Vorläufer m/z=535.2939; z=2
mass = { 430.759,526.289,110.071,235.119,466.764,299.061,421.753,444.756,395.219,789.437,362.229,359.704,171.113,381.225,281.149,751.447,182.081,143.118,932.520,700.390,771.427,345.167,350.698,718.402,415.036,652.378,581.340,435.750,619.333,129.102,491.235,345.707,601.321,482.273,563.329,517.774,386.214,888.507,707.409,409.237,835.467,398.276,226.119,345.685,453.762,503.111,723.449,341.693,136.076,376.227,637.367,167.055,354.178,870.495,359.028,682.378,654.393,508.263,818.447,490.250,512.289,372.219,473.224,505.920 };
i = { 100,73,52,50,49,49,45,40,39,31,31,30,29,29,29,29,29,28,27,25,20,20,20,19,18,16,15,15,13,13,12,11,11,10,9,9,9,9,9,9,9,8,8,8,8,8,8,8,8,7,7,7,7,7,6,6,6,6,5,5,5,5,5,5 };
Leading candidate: HPQQKVAVY - 99%
Modifications: none
Formula: C49H76N14O13
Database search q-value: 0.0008
Protein match: Tumor necrosis factor receptor type 1-associated DEATH domain protein (TRADD, Q15628)
Organism: Homo sapiens
Measured neutral mass: 1068.573 Da
Fragment assignments:
immonium H	110.071
immonium Y	136.076
int(VA-CO)	143.118
int(VA)	171.113
y(1)	182.081
int(PQ)	226.119
b(2)	235.119
y(2)	281.149
b(3)-H2O	345.167
b(6)-H2O++	350.698
int(PQQ)	354.178
b(6)++	359.704
b(7)-H2O++	386.214
b(7)++	395.219
int(KVAV)	398.276
b(8)-H2O++	435.750
b(8)++	444.756
y(8)++	466.764
b(4)-H2O	473.224
int(PQQK)	482.273
b(4)	491.235
precursor-H2O++	526.289
int(PQQKV)	581.340
b(5)-H2O	601.321
b(5)	619.333
int(PQQKVA)	652.378
b(6)-H2O	700.390
y(6)	707.409
b(6)	718.402
b(7)-H2O	771.427
b(7)	789.437
y(7)-NH3	818.447
y(7)	835.467
b(8)-H2O	870.495
b(8)	888.507
y(8)	932.520

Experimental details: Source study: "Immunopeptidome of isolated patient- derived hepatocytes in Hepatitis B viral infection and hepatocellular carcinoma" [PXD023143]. The specimen is from Homo sapiens. The sample: extract: HLA-I bound peptides (immunoprecipitation). Note that the peptides were measured with no protease digestion. Instrument and fragmentation method: Orbitrap Fusion Lumos, HCD.